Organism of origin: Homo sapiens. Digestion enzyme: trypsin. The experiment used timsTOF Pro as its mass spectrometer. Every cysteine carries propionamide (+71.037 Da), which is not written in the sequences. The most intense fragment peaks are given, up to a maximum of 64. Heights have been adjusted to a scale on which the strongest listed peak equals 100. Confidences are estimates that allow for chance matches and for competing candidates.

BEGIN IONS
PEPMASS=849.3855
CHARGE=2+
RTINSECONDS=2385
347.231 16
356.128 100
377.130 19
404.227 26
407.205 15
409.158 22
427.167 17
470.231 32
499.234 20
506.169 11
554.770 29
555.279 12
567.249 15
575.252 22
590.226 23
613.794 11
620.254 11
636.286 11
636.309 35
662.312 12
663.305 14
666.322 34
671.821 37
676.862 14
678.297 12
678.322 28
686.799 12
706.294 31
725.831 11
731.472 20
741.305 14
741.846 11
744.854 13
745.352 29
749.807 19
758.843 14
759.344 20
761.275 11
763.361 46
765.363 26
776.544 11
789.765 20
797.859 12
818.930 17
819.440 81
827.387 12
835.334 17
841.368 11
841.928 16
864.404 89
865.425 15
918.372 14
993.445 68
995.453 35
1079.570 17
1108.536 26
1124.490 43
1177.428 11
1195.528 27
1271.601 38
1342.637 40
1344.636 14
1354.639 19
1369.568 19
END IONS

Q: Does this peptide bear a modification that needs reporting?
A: None.

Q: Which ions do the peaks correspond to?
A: y2 (356.13); b12 (1342.64); b11 (1271.60); b12²⁺ (671.82); b9 (995.45); b11²⁺ (636.31); b6 (666.32); b10²⁺ (554.77); b10 (1108.54); y4 (590.23); b13²⁺+i (759.34); y3 (427.17); b5 (567.25); b12-NH3²⁺ (663.31); b13²⁺ (758.84)

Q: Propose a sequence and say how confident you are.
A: KDHADVSNQLYACY (99%)

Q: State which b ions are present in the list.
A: b5, b6, b9, b10, b11, b12 and b13.

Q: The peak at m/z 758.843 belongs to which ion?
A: What appears at m/z 758.843 is b13²⁺, namely the first 13 residues (KDHADVSNQLYAC), charge 2+.

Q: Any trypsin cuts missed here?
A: 1 skipped, after K1.